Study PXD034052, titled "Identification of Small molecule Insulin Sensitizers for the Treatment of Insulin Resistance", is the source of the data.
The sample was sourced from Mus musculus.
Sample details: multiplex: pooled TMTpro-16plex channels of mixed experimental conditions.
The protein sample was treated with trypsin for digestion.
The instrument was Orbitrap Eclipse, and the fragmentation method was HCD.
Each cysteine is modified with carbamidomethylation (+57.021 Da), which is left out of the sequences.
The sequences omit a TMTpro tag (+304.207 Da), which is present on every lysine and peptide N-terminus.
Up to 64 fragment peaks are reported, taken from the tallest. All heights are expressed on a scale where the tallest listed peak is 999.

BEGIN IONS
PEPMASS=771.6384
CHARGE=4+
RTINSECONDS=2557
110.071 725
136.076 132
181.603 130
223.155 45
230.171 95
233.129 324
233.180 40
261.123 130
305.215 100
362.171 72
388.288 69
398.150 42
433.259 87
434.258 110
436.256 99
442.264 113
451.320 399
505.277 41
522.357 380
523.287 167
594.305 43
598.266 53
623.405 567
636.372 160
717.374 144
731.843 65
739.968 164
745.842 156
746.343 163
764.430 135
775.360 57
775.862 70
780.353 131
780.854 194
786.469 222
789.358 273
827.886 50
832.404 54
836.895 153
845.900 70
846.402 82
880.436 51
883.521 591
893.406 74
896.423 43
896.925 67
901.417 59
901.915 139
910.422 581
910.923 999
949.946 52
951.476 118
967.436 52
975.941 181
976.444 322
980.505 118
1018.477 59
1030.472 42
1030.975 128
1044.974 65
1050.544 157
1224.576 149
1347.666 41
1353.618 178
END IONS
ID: MSLQTDEDEHSIEMHLPYTAK, almost certain
Share of listed intensity explained: 80%
Backbone bonds with an ion: 17 of 20
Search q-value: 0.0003
Protein match: Protein MEMO1 (Memo1, Q91VH6)
Taxon: Mus musculus
Order not shown by the fragments: T5-D6, E7-D8, H15-L16
Fragment matches:
- 110.071: imm H
- 136.076: imm Y
- 233.129: internal-PY-CO
- 261.123: internal-PY
- 305.215: tag ion
- 362.171: internal-PYT
- 398.150: internal-EMH
- 433.259: y5-H2O^2
- 436.256: b1
- 442.264: y5^2
- 451.320: y1
- 505.277: b2-H2O
- 522.357: y2
- 523.287: b2
- 623.405: y3
- 636.372: b3
- 745.842: b10^2
- 746.343: b10^2 isotope
- 764.430: b4
- 780.353: b11-H2O^2
- 780.854: b11-H2O^2 isotope
- 786.469: y4
- 789.358: b11^2
- 836.895: b12-H2O^2
- 845.900: b12^2
- 846.402: b12^2 isotope
- 883.521: y5
- 901.417: b13-H2O^2
- 901.915: b13-NH3^2
- 910.422: b13^2
- 910.923: b13^2 isotope
- 967.436: b14-NH3^2
- 975.941: b14^2
- 976.444: b14^2 isotope
- 980.505: b6
- 1224.576: b8
- 1353.618: b9